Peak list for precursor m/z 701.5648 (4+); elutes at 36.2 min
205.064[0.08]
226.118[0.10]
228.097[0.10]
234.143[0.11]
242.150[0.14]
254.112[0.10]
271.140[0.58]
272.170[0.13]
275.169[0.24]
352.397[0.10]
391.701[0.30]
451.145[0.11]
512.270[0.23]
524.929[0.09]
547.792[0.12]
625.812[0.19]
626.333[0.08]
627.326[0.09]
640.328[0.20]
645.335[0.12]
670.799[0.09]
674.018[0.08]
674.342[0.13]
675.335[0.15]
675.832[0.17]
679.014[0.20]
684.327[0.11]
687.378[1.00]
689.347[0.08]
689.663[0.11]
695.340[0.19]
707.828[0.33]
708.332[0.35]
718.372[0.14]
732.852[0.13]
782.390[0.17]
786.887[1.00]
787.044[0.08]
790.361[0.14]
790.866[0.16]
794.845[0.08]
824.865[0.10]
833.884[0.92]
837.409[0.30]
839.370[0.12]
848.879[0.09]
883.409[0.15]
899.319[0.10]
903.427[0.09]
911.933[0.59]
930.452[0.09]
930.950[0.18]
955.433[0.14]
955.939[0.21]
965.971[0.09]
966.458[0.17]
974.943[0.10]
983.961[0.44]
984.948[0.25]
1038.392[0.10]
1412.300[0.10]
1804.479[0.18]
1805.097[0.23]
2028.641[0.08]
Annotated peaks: y15++ (833.884), y17++ (911.933), b3 (271.140), y19++ (983.961), y18++ M+1 (955.939), y11++ (625.812), y12++ M+1 (675.832), y14++ M+1 (790.866), y16++ (883.409), y12++ (675.335), y14++ (790.361), y18++ (955.433), y13++ (732.852), y2 (234.143), b3-NH3 (254.112), y15-H2O++ (824.865), b12 (1038.392), y19-H2O++ (974.943), y17-NH3++ (903.427)
Best match: NGVGTSSSM(ox)GSGVSDDVFSSSRHESVSK
Assignment confidence: 90%
Alternatives: none
Chemical formula: C111H179N35O48S; Matched intensity: 35%; Bonds covered: 11 of 27; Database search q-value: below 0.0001; Protein match: Desmoplakin (DSP, P15924); Residues: 2565-2592; Precursor neutral mass: 2802.230 Da; Residues the ladder does not order: N1-V3, G4-M9, F18-V26, S27-K28

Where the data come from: The analysed material came from Homo sapiens. Sample details: strain: HEK293; material: cell lysate; extract: GFP-Trap affinity pull-down. Enzyme used for proteolysis: trypsin. The fragmentation method was HCD, and the measurements were made on Q Exactive HF-X.